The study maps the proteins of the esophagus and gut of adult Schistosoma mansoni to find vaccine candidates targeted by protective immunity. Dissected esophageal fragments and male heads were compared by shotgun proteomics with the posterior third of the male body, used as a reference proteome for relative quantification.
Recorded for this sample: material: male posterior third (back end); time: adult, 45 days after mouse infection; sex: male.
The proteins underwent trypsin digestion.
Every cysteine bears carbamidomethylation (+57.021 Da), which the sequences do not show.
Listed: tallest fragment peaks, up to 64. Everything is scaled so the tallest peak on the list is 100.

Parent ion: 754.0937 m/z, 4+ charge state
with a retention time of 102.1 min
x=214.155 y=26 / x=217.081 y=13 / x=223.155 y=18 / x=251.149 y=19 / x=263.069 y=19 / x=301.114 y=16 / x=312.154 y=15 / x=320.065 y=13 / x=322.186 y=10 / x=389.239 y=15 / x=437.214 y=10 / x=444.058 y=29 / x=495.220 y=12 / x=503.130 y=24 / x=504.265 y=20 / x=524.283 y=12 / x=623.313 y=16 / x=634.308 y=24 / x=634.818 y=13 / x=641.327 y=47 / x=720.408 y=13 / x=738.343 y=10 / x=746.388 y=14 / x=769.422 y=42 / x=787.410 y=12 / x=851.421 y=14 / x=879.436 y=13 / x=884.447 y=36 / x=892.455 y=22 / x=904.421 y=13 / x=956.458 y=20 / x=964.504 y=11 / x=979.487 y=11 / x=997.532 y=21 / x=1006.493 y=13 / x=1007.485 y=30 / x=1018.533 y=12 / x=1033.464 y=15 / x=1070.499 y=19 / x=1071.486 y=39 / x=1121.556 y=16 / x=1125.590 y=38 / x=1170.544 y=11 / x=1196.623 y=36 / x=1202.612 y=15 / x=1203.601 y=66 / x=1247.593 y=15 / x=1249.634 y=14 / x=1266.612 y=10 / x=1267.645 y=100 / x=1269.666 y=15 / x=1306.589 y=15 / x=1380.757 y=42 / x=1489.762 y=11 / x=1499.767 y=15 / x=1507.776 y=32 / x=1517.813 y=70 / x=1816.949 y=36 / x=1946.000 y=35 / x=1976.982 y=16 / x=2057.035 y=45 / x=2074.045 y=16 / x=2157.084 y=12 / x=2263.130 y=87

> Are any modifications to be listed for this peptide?
Yes. What should be reported: oxidation on M4 and oxidation on M8.

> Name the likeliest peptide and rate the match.
NADM[+15.9949]SEEM[+15.9949]QEDAIHIAAGAIDKHDLEK
Match confidence: 99%
Alternatives: nothing close

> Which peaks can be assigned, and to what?
389.239 y3, 504.265 y4, 641.327 y5, 769.422 y6, 884.447 y7, 997.532 y8, 1125.590 y10, 1196.623 y11, 1267.645 y12, 1380.757 y13, 1517.813 y14, 1816.949 y17, 1946.000 y18, 2074.045 y19, 301.114 b3, 623.313 y5-H2O, 1249.634 y12-H2O, 964.504 y18-H2O^2, 2057.035 y19-NH3, 2157.084 y20-CH4SO, 217.081 internal-SE, 223.155 internal-IH-CO, 251.149 internal-IH, 263.069 internal-DM[+15.9949], 322.186 internal-AIH, 437.214 internal-DAIH, 495.220 internal-HDLE